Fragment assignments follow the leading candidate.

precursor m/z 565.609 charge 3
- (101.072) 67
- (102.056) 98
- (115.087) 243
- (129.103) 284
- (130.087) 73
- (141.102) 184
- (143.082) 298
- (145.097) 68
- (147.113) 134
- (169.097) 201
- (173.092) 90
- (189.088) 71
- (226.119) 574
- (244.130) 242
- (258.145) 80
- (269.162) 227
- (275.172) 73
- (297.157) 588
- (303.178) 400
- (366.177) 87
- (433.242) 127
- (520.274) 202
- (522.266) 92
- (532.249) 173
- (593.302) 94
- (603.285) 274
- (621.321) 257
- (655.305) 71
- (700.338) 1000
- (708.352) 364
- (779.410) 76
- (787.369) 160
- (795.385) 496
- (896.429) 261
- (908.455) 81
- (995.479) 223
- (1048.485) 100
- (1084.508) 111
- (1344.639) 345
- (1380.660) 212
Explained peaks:
- y2 +QR, 303.178
- y4 +ND, 532.249
- y5 +A, 603.285
- y6 +P, 700.338
- y7 +S, 787.369
- b7, 779.410
- b8 +E, 908.455
- b9 +S, 995.479
- immonium Q, 101.072
- immonium E, 102.056
Possible sequences: {"KPPVNQDESPANDQR": 0.90}
Modifications: none | Molecular formula: C69H111N23O27 | Cleavages seen: 6 of 14 | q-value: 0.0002 | Source protein: Uncharacterized protein (Tb08.11J15.490, Q57YM4) | Location: 213-227 | Organism: Trypanosoma brucei | Observed mass: 1693.805 Da

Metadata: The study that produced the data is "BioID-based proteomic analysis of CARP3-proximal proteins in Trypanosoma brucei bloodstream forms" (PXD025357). The sample material stems from Trypanosoma brucei. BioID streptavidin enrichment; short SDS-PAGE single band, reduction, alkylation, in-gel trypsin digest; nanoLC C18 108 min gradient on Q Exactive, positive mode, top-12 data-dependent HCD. The sample: material: cells; time: bloodstream form. Cleavage enzyme: trypsin. Instrument | Q Exactive. Fragment m/z values are singly charged equivalents where a charge could be assigned, and as recorded otherwise.